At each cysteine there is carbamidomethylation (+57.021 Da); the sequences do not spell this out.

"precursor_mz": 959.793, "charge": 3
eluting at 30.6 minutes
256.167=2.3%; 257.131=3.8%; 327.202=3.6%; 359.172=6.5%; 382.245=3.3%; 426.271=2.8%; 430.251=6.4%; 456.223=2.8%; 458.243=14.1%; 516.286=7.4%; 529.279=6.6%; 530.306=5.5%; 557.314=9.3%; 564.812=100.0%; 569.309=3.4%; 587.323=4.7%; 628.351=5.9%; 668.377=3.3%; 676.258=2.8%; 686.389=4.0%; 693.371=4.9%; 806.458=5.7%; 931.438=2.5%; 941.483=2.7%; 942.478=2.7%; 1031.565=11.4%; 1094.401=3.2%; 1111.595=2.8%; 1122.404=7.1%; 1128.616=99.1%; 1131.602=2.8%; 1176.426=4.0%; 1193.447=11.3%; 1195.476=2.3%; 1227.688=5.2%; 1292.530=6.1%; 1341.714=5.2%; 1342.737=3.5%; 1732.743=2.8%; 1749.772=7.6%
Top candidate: AMVGVVAGTCQGCNMNVPPQLYNQLR
Confidence: 90%
Monoisotopic mass: 2876.3554 Da
Explained intensity: 78%
Cleavages seen: 11 of 25
Protein match: Uncharacterized protein (MXAN_5727, Q1D0F8)
Protein positions: 189-214
Organism: Myxococcus xanthus
Observed mass: 2876.357 Da
Peptide ends: one end was not made by the enzyme
Residues whose order the peaks leave open: A1-G4, G8-M15, P19-Q20, N23-R26
Peak assignments:
256.17: int(VGV)
327.20: int(GVVA)
359.17: b4
430.25: a5
458.24: b5
516.29: y8(2+)
530.31: y4
557.31: b6
564.81: y9(2+)
628.35: b7
693.37: y5
806.46: y6
1031.57: y8
1111.60: y9-17
1128.62: y9
1227.69: y10
1341.71: y11
1732.74: b17-17
1749.77: b17

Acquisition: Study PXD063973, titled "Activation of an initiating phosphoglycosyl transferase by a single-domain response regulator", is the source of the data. In terms of species, the sample is from Myxococcus xanthus DK 1622. The study asks how the phosphorylated single-domain response regulator EpsW activates exopolysaccharide biosynthesis in Myxococcus xanthus. It compares whole-cell proteomes of an epsW deletion mutant and wild type, and uses MiniTurbo proximity labelling (mTurbo-EpsW versus an sfGFP-mTurbo control) in wild type, difE and difD difG mutant backgrounds to find EpsW interaction partners. Sample details: strain: DK1622 background; material: cells. The protease used was trypsin. The fragmentation method was HCD, and the measurements were made on Orbitrap Exploris 480.